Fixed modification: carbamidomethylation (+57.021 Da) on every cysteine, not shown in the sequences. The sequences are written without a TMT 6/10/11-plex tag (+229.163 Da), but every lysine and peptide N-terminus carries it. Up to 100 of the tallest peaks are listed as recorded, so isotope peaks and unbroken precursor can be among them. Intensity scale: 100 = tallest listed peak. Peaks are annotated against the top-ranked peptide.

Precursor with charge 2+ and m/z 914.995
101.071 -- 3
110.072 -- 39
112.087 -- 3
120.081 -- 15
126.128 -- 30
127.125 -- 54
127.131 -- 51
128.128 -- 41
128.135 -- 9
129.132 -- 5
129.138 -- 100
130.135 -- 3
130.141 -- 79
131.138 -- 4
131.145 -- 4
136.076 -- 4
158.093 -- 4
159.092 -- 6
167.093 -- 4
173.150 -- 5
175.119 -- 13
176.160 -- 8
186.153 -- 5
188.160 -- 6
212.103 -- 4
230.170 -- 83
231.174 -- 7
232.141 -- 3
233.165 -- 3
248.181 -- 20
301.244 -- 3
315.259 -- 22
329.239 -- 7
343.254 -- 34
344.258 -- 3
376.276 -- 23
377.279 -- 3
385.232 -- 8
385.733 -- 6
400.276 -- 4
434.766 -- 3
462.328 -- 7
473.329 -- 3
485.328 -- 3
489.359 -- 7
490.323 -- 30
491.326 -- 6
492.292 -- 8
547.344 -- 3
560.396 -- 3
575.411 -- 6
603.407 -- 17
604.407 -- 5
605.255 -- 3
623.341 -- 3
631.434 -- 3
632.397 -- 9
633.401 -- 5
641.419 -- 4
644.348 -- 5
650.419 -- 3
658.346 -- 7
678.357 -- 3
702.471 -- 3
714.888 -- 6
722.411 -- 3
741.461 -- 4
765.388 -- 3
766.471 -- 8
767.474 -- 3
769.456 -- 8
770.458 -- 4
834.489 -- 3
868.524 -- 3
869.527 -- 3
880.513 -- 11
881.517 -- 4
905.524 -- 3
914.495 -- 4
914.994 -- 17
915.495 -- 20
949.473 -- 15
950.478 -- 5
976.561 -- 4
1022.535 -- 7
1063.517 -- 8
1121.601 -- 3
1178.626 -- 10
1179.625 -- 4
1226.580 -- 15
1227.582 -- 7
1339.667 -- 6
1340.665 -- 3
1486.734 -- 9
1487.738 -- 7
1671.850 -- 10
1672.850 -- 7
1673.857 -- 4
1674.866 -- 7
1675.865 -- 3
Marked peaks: 175.119 is y1, 232.141 is y2, 492.292 is y4, 678.357 is y6, 765.388 is y7, 949.473 is y9, 1063.517 is y10, 1226.580 is y11, 1339.667 is y12, 1486.734 is y13, 343.254 is b1, 490.323 is b2, 603.407 is b3, 766.471 is b4, 880.513 is b5, 158.093 is y1-NH3, 315.259 is a1, 462.328 is a2, 575.411 is a3, 914.994 is prec^2+, 605.255 is int(PSSGEF), 112.087 is imm. R-NH3, 120.081 is imm. F, 136.076 is imm. Y, 230.170 is cleaved tag, 126.128 is reporter, 127.125 is reporter, 127.131 is reporter, 128.128 is reporter, 128.135 is reporter, 129.132 is reporter, 129.138 is reporter, 130.135 is reporter, 130.141 is reporter, 131.138 is reporter, 131.145 is reporter, 231.174 is cleaved tag isotope, 344.258 is b1 isotope, 491.326 is b2 isotope, 604.407 is b3 isotope, 767.474 is b4 isotope, 881.517 is b5 isotope, 915.495 is prec^2+ isotope, 950.478 is y9 isotope, 1227.582 is y11 isotope, 1340.665 is y12 isotope, 1487.738 is y13 isotope
Proposed peptide: LFIYNPSSGEFLGR, 0.99
PTMs: only the fixed ones; Molecular formula: C83[13C]4H130N19[15N]O23; Calculated monoisotopic mass: 1827.9722 Da; Matched intensity: 71%; Observed mass: 1827.975 Da; Order not shown by the fragments: P6-S7, G9-E10, F11-L12
Likely interfering peptide: VAFTGSTEVGHLIQVAAGSSNLK, 3+, precursor 915.52. Ions: 376.276 is y1, 400.276 is b2, 489.359 is y2, 547.344 is b3, 834.489 is y6, 905.524 is y7, 976.561 is y8, 1022.535 is b8, 1121.601 is b9, 1178.626 is b10

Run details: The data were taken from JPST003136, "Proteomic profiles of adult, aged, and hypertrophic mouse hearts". Sample origin: Mus musculus. Conditions of this sample: strain: C57BL/6J; material: heart left ventricle. Protease used: trypsin. Acquired on Q Exactive with HCD.